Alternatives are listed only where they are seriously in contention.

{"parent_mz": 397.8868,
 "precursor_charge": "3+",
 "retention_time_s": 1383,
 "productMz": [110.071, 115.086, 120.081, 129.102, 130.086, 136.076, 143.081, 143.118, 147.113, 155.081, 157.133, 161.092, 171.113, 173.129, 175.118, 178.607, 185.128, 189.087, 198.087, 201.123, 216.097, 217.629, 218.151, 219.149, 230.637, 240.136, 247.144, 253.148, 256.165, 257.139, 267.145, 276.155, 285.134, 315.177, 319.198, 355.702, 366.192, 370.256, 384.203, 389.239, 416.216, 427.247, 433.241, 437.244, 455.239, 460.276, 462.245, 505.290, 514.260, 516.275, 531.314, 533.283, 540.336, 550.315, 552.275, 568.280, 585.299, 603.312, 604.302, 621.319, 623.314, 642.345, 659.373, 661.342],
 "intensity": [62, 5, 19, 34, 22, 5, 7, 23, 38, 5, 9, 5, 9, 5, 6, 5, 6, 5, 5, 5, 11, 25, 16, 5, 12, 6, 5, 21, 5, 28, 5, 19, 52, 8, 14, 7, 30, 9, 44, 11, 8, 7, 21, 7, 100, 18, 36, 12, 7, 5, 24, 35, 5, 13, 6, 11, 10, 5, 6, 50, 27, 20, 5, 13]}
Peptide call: ARSFAQAAIEK (almost certain, 99%)
PTMs: none; Molecular formula: C52H86N16O16; Matched intensity: 31%; Bonds covered: 8 of 10; From protein: Isoleucine--tRNA ligase, mitochondrial (Iars2, Q8BIJ6); Protein positions: 184-194
Peak assignments: 120.081 = immonium F, 129.102 = y1-18, 130.086 = y1-17, 147.113 = y1, 256.165 = AAI internal, 267.145 = b5^2, 276.155 = y2, 315.177 = b3, 389.239 = y3, 460.276 = y4, 462.245 = b4, 505.290 = a5, 531.314 = y5, 533.283 = b5, 642.345 = y6-17, 659.373 = y6, 661.342 = b6
Probably co-isolated: HFVALSTNTAK/3 at m/z 396.88, with 218.151 = y2, 285.134 = b2, 319.198 = y3, 384.203 = b3, 433.241 = y4, 455.239 = b4, 621.319 = y6

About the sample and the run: Species in the dataset: Homo sapiens and Mus musculus. Sample conditions: strain: C57BL/6; material: cerebellum; genotype: wild type; extract: whole tissue lysate (8 M urea); method: Orbitrap Exploris 480. Proteins were subjected to digestion with trypsin. Tandem mass spectra were obtained by HCD.